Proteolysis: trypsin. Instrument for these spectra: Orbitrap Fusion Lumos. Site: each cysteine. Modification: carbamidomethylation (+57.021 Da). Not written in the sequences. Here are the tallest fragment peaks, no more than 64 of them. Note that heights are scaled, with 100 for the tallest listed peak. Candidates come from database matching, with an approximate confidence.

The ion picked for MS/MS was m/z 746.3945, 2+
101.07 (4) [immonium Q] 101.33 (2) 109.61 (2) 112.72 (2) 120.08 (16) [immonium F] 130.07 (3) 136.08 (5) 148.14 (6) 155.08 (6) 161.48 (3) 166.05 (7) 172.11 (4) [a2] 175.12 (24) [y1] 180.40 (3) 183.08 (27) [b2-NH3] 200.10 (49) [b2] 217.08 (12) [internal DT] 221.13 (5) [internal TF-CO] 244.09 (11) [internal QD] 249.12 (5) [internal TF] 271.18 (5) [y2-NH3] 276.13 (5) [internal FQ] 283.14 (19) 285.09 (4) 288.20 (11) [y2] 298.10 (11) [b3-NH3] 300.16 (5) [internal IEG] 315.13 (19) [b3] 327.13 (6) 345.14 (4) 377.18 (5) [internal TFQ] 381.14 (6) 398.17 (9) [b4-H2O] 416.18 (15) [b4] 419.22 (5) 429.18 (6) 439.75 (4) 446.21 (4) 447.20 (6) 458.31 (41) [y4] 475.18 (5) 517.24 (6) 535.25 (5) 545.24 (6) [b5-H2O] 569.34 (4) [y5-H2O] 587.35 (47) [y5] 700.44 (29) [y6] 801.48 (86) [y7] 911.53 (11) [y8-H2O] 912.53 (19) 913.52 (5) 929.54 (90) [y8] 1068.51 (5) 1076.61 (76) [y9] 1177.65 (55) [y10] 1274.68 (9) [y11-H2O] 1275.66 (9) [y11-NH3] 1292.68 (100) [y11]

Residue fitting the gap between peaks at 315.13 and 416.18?
The gap comes to 101.05. The residue that fits is threonine (T), residue mass 101.05.

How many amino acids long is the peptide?
It has 13 residues.

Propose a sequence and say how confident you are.
AQDTFQTIEGIIR (confidence 0.99)

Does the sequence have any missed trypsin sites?
Missed sites: 0.

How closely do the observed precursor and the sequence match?
Calculated m/z: 746.3937; error: +1.0 ppm.

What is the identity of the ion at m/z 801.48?
The ion at m/z 801.48 is y7, corresponding to the last 7 residues (TIEGIIR), charge 1+.

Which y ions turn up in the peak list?
y1, y2, y4, y5, y6, y7, y8, y9, y10 and y11.